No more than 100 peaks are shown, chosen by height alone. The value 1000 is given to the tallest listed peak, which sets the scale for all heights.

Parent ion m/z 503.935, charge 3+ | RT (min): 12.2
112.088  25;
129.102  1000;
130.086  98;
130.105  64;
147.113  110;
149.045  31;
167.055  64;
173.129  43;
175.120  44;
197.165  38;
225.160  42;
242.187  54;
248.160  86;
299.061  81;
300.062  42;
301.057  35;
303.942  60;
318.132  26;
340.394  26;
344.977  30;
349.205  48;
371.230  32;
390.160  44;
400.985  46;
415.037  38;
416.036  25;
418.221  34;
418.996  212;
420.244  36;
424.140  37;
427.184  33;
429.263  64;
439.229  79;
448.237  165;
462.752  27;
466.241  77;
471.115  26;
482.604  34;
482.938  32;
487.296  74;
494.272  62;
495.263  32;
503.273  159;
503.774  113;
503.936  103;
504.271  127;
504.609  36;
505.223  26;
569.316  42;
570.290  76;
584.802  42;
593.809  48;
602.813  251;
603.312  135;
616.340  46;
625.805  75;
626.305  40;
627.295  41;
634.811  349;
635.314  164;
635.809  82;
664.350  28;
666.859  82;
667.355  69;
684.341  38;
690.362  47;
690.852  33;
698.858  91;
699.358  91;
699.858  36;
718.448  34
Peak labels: y1 +K (147.113) | y2 +T (248.160) | y3 +T (349.205) | y4 +A (420.244) | y10++ (570.290) | y11++ +E (634.811) | y12++ +K (698.858) | y12+++ (466.241) | b2 +LK (242.187) | b3 +E (371.230) | y1-H2O (129.102) | y1-NH3 (130.086) | y11-CH4SO++ (602.813) | y11-H2O++ (625.805) | y12-CH4SO++ (666.859) | b2-NH3 (225.160) | precursor-CH4SO+++ (482.604) | precursor+++ (503.936) | imm. R-NH3 (112.088) | y1-H2O isotope (130.105) | precursor-CH4SO+++ isotope (482.938) | precursor+++ isotope (504.271) | precursor+++ 2nd isotope (504.609) | y11-CH4SO++ isotope (603.312) | y11-H2O++ isotope (626.305) | y11++ isotope (635.314) | y11++ 2nd isotope (635.809) | y12-CH4SO++ isotope (667.355) | y12++ isotope (699.358) | y12++ 2nd isotope (699.858)
Rank 1: LKETDRM[Oxidation]SIATTK
Posterior probability: 0.99
Theoretical neutral mass: 1508.7868 Da
Share of listed intensity explained: 62%
Backbone bonds with an ion: 7 of 12
Organism: Mus musculus
Order not shown by the fragments: T4-I9

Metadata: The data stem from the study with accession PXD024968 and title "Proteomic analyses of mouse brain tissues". The biological material was derived from Mus musculus. The proteins were cleaved with trypsin. The mass spectrometer used was Q Exactive HF, with HCD as the fragmentation method.